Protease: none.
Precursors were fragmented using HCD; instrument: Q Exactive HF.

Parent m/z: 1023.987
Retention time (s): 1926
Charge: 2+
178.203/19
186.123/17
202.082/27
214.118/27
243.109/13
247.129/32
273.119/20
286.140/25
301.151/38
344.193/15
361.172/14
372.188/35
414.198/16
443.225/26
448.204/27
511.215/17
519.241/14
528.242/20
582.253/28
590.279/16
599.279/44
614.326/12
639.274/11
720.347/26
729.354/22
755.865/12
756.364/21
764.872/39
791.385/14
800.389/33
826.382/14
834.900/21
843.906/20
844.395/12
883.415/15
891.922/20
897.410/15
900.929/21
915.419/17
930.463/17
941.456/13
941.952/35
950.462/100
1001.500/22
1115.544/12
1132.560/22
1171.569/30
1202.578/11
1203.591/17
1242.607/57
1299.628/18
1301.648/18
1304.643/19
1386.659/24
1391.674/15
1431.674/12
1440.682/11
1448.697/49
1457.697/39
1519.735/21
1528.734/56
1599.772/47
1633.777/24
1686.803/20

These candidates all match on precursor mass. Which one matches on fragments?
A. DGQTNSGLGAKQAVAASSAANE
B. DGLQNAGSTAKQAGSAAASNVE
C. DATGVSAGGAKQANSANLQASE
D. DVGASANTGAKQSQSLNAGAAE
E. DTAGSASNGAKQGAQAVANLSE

Selected: B, DGLQNAGSTAKQAGSAAASNVE. The number of matched b and y ions is 1 for A, 31 for B, 2 for C, 3 for D and 1 for E.

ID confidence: 99%
Fragment annotation: {"internal-NV-CO": 186.123, "internal-SN": 202.082, "internal-NV": 214.118, "internal-QN": 243.109, "y(2)": 247.129, "internal-ASN": 273.119, "b(3)": 286.140, "internal-SNV": 301.151, "y(3)": 361.172, "internal-ASNV": 372.188, "b(4)": 414.198, "y(4)": 448.204, "b(5)-NH3": 511.215, "y(5)": 519.241, "b(5)": 528.242, "b(6)-NH3": 582.253, "y(6)": 590.279, "b(6)": 599.279, "b(7)-NH3": 639.274, "b(16)-H2O++": 720.347, "b(16)++": 729.354, "b(17)-H2O++": 755.865, "b(17)-NH3++": 756.364, "b(17)++": 764.872, "b(18)-H2O++": 791.385, "b(18)++": 800.389, "b(19)-H2O++": 834.900, "b(19)++": 843.906, "b(20)-H2O++": 891.922, "b(10)-H2O": 897.410, "b(20)++": 900.929, "b(10)": 915.419, "b(21)-H2O++": 941.456, "b(21)-NH3++": 941.952, "b(21)++": 950.462, "y(12)": 1132.560, "b(12)": 1171.569, "y(13)": 1203.591, "b(13)": 1242.607, "b(14)": 1299.628, "y(14)": 1304.643, "b(15)": 1386.659, "y(15)": 1391.674, "y(16)-NH3": 1431.674, "b(16)-NH3": 1440.682, "y(16)": 1448.697, "b(16)": 1457.697, "y(17)": 1519.735, "b(17)": 1528.734, "b(18)": 1599.772, "y(18)": 1633.777, "b(19)": 1686.803}